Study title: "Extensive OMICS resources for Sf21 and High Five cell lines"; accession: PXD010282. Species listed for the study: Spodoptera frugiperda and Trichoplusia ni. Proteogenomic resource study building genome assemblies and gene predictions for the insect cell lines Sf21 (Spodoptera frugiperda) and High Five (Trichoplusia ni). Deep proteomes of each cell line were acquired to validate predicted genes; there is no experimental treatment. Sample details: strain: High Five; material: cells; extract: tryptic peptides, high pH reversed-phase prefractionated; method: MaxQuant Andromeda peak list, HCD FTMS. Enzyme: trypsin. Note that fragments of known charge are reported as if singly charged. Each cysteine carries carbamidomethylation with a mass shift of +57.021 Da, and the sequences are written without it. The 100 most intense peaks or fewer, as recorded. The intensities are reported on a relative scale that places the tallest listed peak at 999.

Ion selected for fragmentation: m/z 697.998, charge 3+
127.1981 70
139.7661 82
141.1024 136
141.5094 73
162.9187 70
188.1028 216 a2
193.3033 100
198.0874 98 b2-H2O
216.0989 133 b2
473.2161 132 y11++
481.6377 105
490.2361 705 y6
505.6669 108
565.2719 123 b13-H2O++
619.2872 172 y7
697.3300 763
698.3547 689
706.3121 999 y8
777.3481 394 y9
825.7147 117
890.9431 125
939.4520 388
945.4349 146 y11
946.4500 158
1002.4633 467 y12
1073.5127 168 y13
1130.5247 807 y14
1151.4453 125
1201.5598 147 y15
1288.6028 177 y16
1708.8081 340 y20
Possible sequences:
#1 QSPAPSHVSAGAGPAASEGGGSGR | 99%
Theoretical neutral mass: 2090.9730 Da; Explained intensity: 63%; Cleavages seen: 12 of 23; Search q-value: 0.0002; Protein: Telomerase-binding protein EST1A isoform X1 (LOC113506987, A0A7E5WZL5); Taxon: Trichoplusia ni; Stretches of unproven order: Q1-S2, P3-A4, P5-V8, P14-A15, G19-R24